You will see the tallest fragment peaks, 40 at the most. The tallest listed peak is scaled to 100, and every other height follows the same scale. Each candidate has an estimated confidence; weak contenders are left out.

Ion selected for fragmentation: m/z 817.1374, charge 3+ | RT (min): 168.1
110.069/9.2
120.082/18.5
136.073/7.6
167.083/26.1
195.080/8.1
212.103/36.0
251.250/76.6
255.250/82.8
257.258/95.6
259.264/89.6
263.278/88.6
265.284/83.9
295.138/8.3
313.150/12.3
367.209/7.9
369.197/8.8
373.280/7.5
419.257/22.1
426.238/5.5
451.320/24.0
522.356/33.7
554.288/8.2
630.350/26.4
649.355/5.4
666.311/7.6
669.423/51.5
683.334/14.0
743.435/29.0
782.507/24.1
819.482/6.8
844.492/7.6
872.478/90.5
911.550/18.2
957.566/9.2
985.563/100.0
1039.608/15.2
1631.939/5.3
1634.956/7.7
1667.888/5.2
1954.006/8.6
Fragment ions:
y1 +K[TMTpro]	451.320
y2 +A	522.356
y3 +F	669.423
y4 +L	782.507
y5 +E	911.550
y6 +Q	1039.608
b1 +[TMTpro]-N	419.257
b3 +PN	630.350
b4 +L	743.435
b5 +E	872.478
b6 +I	985.563
b12	1667.888
a6	957.566
int. PNT-H2O	295.138
int. PNT	313.150
int. PNTLQ	554.288
int. PNTLQE	683.334
Imm-F	120.082
Interpretation: [TMTpro]-NPNLEIPNTLQELFAK[TMTpro]
Confidence: 0.99
Calculated mass: 2448.3874 Da
Precursor error: +1.2 ppm
Bond coverage: 11 of 15
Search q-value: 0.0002
Neutral mass: 2448.390 Da
Residues whose order the peaks leave open: P2-N3, P7-L10

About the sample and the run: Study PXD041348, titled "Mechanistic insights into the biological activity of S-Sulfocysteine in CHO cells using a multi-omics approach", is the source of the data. The biological material was derived from Cricetulus griseus. Recorded for this sample: run type: fraction series; strain: CHO-K1 GS; material: cells; extract: tryptic peptides, high pH reversed-phase fraction; fraction: fraction 4. The proteins had been digested by trypsin. Run on timsTOF Pro.